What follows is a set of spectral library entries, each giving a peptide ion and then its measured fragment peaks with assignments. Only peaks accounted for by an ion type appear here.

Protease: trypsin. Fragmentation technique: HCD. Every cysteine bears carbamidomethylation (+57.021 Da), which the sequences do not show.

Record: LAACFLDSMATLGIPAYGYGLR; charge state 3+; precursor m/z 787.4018
(169.097 7%) [internal-PA] (175.119 5%) [y1] (185.129 6%) [b2] (187.144 3%) [internal-TL-CO]
(215.139 2%) [internal-TL] (232.075 2%) [internal-AC] (256.166 2%) [b3] (261.159 2%) [internal-FL]
(272.161 3%) [internal-TLG] (308.107 2%) [internal-CF] (389.184 2%) [internal-PAYG] (416.197 3%) [b4]
(448.736 14%) [y8 2+] (563.264 4%) [b5] (565.312 8%) [y5] (676.356 3%) [b6]
(728.374 18%) [y6] (791.372 4%) [b7] (799.410 12%) [y7] (860.394 5%) [b8-H2O]
(878.415 6%) [b8] (879.435 6%) [y8-NH3] (896.464 100%) [y8] (991.437 2%) [b9-H2O]
(1009.538 3%) [y9] (1044.505 3%) [y19-NH3 2+] (1066.568 21%) [y10] (1080.482 3%) [b10]
(1163.531 7%) [b11-H2O] (1179.652 3%) [y11] (1181.549 2%) [b11] (1333.645 2%) [b13-H2O]
(1351.659 2%) [b13]
Est. probability: 0.99

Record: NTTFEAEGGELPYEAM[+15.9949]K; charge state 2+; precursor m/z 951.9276
(136.076 17%) [Imm-Y] (147.113 20%) [y1] (198.087 15%) [b2-H2O] (199.072 22%) [b2-NH3]
(216.098 89%) [b2] (277.119 22%) [y2-NH3] (294.147 16%) [y2] (299.136 71%) [b3-H2O]
(365.185 21%) [y3] (390.164 22%) [internal-PYE] (446.204 37%) [b4-H2O] (461.206 30%) [internal-PYEA]
(494.230 46%) [y4] (690.346 84%) [y6-CH4SO] (754.345 100%) [y6] (867.428 21%) [y7]
(1046.514 32%) [y10-CH4SO] (1092.496 24%) [y10-H2O] (1110.510 67%) [y10] (1175.552 20%) [y11-CH4SO]
(1239.562 20%) [y11] (1246.602 35%) [y12-CH4SO] (1310.588 24%) [y12]
Est. probability: 0.99

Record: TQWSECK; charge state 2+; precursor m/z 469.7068
(74.061 100%) [a1] (84.045 28%) [Imm-E-H2O] (84.082 27%) [Imm-K-NH3] (101.072 16%) [Imm-Q]
(102.056 8%) [Imm-E] (129.103 27%) [y1-H2O] (130.087 16%) [y1-NH3] (133.043 14%) [Imm-C(cam)]
(147.113 22%) [y1] (159.092 13%) [Imm-W] (202.119 8%) [a2] (212.104 11%) [b2-H2O]
(213.087 4%) [b2-NH3] (230.114 50%) [b2] (289.133 6%) [y2-H2O] (307.144 54%) [y2]
(410.173 8%) [y6-H2O 2+] (418.175 13%) [y3-H2O] (436.187 11%) [y3] (523.219 36%) [y4]
(709.298 53%) [y5] (820.330 11%) [y6-NH3]
Est. probability: 0.99

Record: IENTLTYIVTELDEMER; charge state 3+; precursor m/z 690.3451
(173.130 17%) [internal-VT-CO] (175.120 40%) [y1] (183.114 19%) [internal-VT-H2O] (201.123 18%) [internal-VT]
(203.103 21%) [internal-TE-CO] (215.140 39%) [a2] (229.120 17%) [internal-LD] (231.097 18%) [internal-TE]
(243.135 36%) [b2] (245.076 14%) [internal-DE] (249.159 11%) [internal-YI-CO] (277.154 12%) [internal-YI]
(435.197 24%) [y3] (564.246 59%) [y4] (679.273 73%) [y5] (792.355 62%) [y6]
(817.405 26%) [b7-H2O] (903.383 19%) [y7-H2O] (921.398 49%) [y7] (1022.448 100%) [y8]
(1121.513 49%) [y9]
Est. probability: 0.99